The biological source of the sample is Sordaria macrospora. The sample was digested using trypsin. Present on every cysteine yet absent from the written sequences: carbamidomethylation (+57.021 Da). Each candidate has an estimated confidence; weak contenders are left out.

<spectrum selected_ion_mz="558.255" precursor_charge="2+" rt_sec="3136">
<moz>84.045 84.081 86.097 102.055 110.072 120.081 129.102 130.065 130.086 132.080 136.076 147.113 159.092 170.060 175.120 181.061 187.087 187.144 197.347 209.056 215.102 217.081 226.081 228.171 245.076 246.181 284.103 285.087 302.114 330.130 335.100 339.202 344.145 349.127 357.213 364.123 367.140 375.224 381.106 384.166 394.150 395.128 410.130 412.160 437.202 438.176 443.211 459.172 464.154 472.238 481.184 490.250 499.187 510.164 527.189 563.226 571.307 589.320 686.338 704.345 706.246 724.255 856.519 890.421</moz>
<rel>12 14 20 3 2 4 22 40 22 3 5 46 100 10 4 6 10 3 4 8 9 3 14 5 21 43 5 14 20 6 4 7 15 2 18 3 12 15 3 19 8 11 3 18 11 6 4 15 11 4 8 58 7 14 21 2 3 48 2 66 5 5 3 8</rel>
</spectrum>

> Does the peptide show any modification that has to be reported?
Yes, the following: cyclisation to pyroglutamate on the N-terminus.

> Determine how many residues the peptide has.
9 amino acid residues.

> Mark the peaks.
84.045,a1
84.081,K-17 immonium
102.055,E immonium
129.102,y1-18
130.086,y1-17
147.113,y1
159.092,W immonium
209.056,b2-17
215.102,int. DV
217.081,int. DE-28
226.081,b2
228.171,y2-18
245.076,int. DE
246.181,y2
302.114,int. WD
330.130,int. DVD
344.145,int. VDE
357.213,y3-18
375.224,y3
384.166,a3
394.150,b3-18
412.160,b3
437.202,y7-17^2+
443.211,int. VDEV
459.172,int. DVDE
472.238,y4-18
490.250,y4
510.164,b4-17
527.189,b4
571.307,y5-18
589.320,y5
686.338,y6-18
704.345,y6
724.255,b6-17
890.421,y7

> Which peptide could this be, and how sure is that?
[-17.0265]-QNWDVDEVK
ID confidence: confident, 99%

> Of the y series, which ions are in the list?
y1, y2, y3, y4, y5, y6 and y7.

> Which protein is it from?
Xaa-Pro aminopeptidase (SMACR_04549, A0A8S8ZHE1), residues 143 to 151.

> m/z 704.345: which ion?
Assignment for m/z 704.345: y6, i.e. the last 6 residues (DVDEVK), charge 1+.